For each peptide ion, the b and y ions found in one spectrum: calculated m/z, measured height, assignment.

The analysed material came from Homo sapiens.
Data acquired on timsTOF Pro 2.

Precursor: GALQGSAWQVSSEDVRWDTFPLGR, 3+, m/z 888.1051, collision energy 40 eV
242.150 Th, 100 (b3)
403.214 Th, 62 (y7^2)
442.277 Th, 12 (y4)
574.304 Th, 33 (y9^2)
623.838 Th, 11 (y10^2)
681.352 Th, 12 (y11^2)
690.393 Th, 24 (y6)
805.420 Th, 48 (y7)
832.905 Th, 83 (y14^2)
882.439 Th, 41 (y15^2)
899.437 Th, 14 (b9)
946.469 Th, 44 (y16^2)
1037.485 Th, 48 (b19^2)
1039.508 Th, 65 (y17^2)
1075.027 Th, 36 (y18^2)
1118.543 Th, 10 (y19^2)
1147.053 Th, 15 (y20^2)
1211.083 Th, 58 (y21^2)
1244.598 Th, 35 (b23^2)

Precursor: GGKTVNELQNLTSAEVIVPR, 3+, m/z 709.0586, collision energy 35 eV
272.172 Th, 37 (y2)
371.240 Th, 47 (y3)
443.261 Th, 41 (b5)
484.324 Th, 47 (y4)
521.270 Th, 42 (b10^2)
557.304 Th, 23 (b6)
583.393 Th, 100 (y5)
712.435 Th, 14 (y6)
783.472 Th, 10 (y7)
870.504 Th, 35 (y8)
927.489 Th, 23 (b9)
971.552 Th, 9 (y9)
1041.532 Th, 9 (b10)
1198.679 Th, 48 (y11)
1326.738 Th, 21 (y12)

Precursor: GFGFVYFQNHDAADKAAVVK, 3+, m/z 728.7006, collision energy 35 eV
246.181 Th, 86 (y2)
262.119 Th, 100 (b3)
345.250 Th, 29 (y3)
409.187 Th, 55 (b4)
416.287 Th, 21 (y4)
436.764 Th, 10 (y9^2)
487.324 Th, 52 (y5)
508.255 Th, 42 (b5)
562.807 Th, 29 (y11^2)
615.419 Th, 51 (y6)
619.828 Th, 23 (y12^2)
683.857 Th, 30 (y13^2)
730.446 Th, 19 (y7)
757.392 Th, 63 (y14^2)
801.483 Th, 28 (y8)
818.387 Th, 9 (b7)
838.923 Th, 62 (y15^2)
849.389 Th, 70 (b15^2)
872.520 Th, 33 (y9)
888.457 Th, 79 (y16^2)
920.426 Th, 25 (b17^2)
961.992 Th, 46 (y17^2)
987.547 Th, 37 (y10)
990.502 Th, 99 (y18^2)
1124.606 Th, 10 (y11)
1238.649 Th, 33 (y12)
1676.839 Th, 23 (y15)

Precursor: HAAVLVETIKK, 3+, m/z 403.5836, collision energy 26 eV
209.103 Th, 17 (b2)
275.208 Th, 100 (y2)
280.140 Th, 54 (b3)
379.209 Th, 27 (b4)
465.305 Th, 29 (y8^2)
489.340 Th, 13 (y4)
492.293 Th, 78 (b5)
618.382 Th, 59 (y5)

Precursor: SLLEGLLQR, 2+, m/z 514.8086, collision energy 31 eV
303.178 Th, 22 (y2)
416.262 Th, 10 (y3)
529.346 Th, 42 (y4)
586.367 Th, 100 (y5)
715.410 Th, 57 (y6)
828.494 Th, 52 (y7)

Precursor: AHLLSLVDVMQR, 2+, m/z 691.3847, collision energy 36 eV
209.103 Th, 18 (b2)
303.178 Th, 28 (y2)
322.187 Th, 100 (b3)
434.218 Th, 45 (y3)
435.271 Th, 32 (b4)
522.303 Th, 7 (b5)
533.286 Th, 57 (y4)
635.388 Th, 16 (b6)
648.313 Th, 29 (y5)
734.456 Th, 26 (b7)
747.382 Th, 62 (y6)
860.466 Th, 9 (y7)
947.498 Th, 53 (y8)
948.551 Th, 30 (b9)
1060.582 Th, 100 (y9)
1173.666 Th, 45 (y10)

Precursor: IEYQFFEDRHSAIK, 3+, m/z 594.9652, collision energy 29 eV
260.197 Th, 30 (y2)
331.234 Th, 13 (y3)
356.217 Th, 62 (y6^2)
418.266 Th, 29 (y4)
551.786 Th, 50 (y9^2)
555.325 Th, 13 (y5)
625.320 Th, 70 (y10^2)
681.324 Th, 66 (b5)
689.349 Th, 82 (y11^2)
711.426 Th, 52 (y6)
770.881 Th, 100 (y12^2)
826.453 Th, 52 (y7)
835.402 Th, 49 (y13^2)
1102.564 Th, 32 (y9)
1249.632 Th, 34 (y10)

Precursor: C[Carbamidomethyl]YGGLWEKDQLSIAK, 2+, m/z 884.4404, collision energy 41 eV
324.101 Th, 57 (b2)
331.234 Th, 22 (y3)
438.144 Th, 100 (b4)
774.436 Th, 26 (y7)
1109.472 Th, 57 (b9)
1217.652 Th, 54 (y10)
1437.647 Th, 24 (b12)

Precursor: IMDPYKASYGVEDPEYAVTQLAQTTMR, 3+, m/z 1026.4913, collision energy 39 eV
360.159 Th, 67 (b3)
474.750 Th, 76 (y8^2)
508.255 Th, 51 (y4)
525.274 Th, 90 (y9^2)
563.766 Th, 86 (b10^2)
636.313 Th, 100 (y5)
707.350 Th, 47 (y6)
735.334 Th, 14 (b13^2)
748.370 Th, 47 (b6)
804.906 Th, 39 (y14^2)
820.435 Th, 60 (y7)
862.420 Th, 15 (y15^2)
929.914 Th, 35 (b16^2)
948.493 Th, 32 (y8)
965.432 Th, 61 (b17^2)
1014.967 Th, 35 (b18^2)
1049.541 Th, 38 (y9)
1065.490 Th, 14 (b19^2)
1069.502 Th, 67 (b9)
1126.524 Th, 31 (b10)
1129.520 Th, 29 (b20^2)
1130.034 Th, 79 (y20^2)
1148.609 Th, 54 (y10)
1186.062 Th, 47 (b21^2)
1219.646 Th, 14 (y11)
1225.592 Th, 14 (b11)
1285.610 Th, 47 (b23^2)
1336.133 Th, 50 (b24^2)
1359.658 Th, 14 (y24^2)
1382.710 Th, 15 (y12)
1417.171 Th, 33 (y25^2)
1469.662 Th, 14 (b13)
1511.752 Th, 15 (y13)

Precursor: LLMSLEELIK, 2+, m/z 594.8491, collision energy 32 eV
260.197 Th, 14 (y2)
373.281 Th, 36 (y3)
445.248 Th, 64 (b4)
502.324 Th, 51 (y4)
631.366 Th, 61 (y5)
687.375 Th, 46 (b6)
744.450 Th, 79 (y6)
816.417 Th, 19 (b7)
831.482 Th, 100 (y7)
962.523 Th, 60 (y8)
1075.607 Th, 38 (y9)

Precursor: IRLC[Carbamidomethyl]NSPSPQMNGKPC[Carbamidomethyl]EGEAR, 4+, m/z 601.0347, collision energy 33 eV
372.695 Th, 24 (b6^2)
383.277 Th, 31 (b3)
409.677 Th, 22 (y7^2)
432.220 Th, 70 (y4)
473.724 Th, 23 (y8^2)
502.235 Th, 33 (y9^2)
513.263 Th, 73 (b9^2)
543.307 Th, 22 (b4)
559.256 Th, 10 (y10^2)
561.263 Th, 18 (y5)
624.777 Th, 52 (y11^2)
657.350 Th, 32 (b5)
688.806 Th, 47 (y12^2)
721.293 Th, 10 (y6)
744.382 Th, 31 (b6)
818.346 Th, 100 (y7)
928.467 Th, 9 (b8)
1003.463 Th, 38 (y9)
1117.505 Th, 9 (y10)
1248.546 Th, 62 (y11)